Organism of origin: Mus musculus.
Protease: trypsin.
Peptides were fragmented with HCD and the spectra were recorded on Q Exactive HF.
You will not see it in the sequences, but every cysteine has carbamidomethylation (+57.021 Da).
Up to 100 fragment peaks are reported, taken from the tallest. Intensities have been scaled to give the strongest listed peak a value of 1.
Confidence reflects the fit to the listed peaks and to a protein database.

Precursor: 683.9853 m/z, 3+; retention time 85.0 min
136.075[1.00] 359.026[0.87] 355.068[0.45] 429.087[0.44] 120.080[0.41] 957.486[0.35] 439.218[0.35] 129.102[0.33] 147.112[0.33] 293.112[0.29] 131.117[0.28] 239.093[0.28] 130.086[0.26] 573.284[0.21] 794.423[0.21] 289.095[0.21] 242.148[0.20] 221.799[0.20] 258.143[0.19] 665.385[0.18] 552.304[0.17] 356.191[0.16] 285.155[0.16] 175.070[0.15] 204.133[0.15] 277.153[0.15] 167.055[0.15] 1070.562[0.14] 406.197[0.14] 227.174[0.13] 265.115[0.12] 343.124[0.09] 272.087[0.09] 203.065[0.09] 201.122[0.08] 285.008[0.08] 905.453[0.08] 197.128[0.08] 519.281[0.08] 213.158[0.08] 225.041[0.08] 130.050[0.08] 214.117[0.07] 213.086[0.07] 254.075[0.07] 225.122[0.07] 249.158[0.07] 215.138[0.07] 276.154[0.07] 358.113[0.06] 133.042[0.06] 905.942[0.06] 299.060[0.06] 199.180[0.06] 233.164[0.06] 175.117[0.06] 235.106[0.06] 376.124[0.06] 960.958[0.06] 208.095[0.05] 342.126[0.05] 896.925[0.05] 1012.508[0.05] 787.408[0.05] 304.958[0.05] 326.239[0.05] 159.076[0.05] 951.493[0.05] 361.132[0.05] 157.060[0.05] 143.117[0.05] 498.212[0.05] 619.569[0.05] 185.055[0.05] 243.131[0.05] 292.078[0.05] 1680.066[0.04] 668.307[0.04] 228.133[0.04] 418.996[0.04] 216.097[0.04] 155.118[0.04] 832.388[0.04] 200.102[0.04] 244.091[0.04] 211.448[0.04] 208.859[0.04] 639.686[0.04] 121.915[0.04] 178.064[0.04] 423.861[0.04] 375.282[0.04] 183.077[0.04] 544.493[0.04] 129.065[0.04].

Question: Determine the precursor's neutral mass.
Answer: The expression (m/z − 1.00728) × 3 evaluates to 2048.934 Da.

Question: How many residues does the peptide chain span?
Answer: 17 amino acid residues.

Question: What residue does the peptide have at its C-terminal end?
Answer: K (lysine).

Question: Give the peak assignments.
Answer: 129.102 = y1-H2O, 130.086 = y1-NH3, 133.042 = Imm-C(cam), 136.075 = Imm-Y, 147.112 = y1, 175.070 = a2, 185.055 = b2-H2O, 203.065 = b2, 258.143 = y2-H2O, 272.087 = b3-H2O, 276.154 = y2, 343.124 = b4-H2O, 358.113 = int CQS-H2O, 361.132 = b4, 376.124 = int CQS, 406.197 = int LYE, 439.218 = y3, 519.281 = int LLYE, 552.304 = y4, 665.385 = y5, 794.423 = y6, 957.486 = y7, 1070.562 = y8

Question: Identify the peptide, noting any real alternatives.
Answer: DSSAMCQSLLYELLYEK [0.99]

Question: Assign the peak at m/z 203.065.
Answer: m/z 203.065 is identified as b2, representing the first 2 residues (DS), charge 1+.

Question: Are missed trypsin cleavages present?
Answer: Count: 0.

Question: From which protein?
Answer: OTU domain-containing protein 4 (Otud4, B2RRE7), residues 159 to 175.

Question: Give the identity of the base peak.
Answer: The peak at m/z 136.075 comes from Imm-Y, that is, the immonium ion of tyrosine.